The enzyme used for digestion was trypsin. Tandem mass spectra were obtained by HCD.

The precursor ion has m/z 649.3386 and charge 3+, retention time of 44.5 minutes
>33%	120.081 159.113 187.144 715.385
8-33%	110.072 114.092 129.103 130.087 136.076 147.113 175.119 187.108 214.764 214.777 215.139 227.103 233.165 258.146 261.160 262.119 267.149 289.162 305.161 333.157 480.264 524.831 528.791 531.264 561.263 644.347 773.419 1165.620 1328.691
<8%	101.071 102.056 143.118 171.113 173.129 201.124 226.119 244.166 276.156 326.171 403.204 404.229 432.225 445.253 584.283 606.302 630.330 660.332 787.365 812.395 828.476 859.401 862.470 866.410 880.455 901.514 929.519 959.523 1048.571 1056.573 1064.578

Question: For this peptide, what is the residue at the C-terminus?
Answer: Lysine (K)

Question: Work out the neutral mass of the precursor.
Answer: 1944.994 Da, which is the difference m/z − 1.00728 multiplied by 3.

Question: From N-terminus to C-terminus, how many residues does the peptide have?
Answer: Number of residues: 18.

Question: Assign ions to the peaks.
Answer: 147.113 y1 | 276.156 y2 | 561.263 y5 | 660.332 y6 | 773.419 y7 | 901.514 y8 | 1064.578 y9 | 1165.620 y10 | 1328.691 y11 | 880.455 y16^2 | 187.108 b2 | 258.146 b3 | 129.103 y1-H2O | 130.087 y1-NH3 | 159.113 a2 | 262.119 int GGF | 333.157 int AGGF | 102.056 immonium E | 120.081 immonium F | 136.076 immonium Y

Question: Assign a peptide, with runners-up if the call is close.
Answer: SVAGGFVYTYKLVNNGEK
Certainty: secure, 99%
Could also be: n/a
Looks chimeric with: FIADGGPEVETIALQNNR, charge 3, m/z 648.67; its peaks: 175.119 y1 | 261.160 b2 | 289.162 y2 | 403.204 y3 | 531.264 y4 | 644.347 y5 | 715.385 y6 | 787.365 b8 | 828.476 y7 | 929.519 y8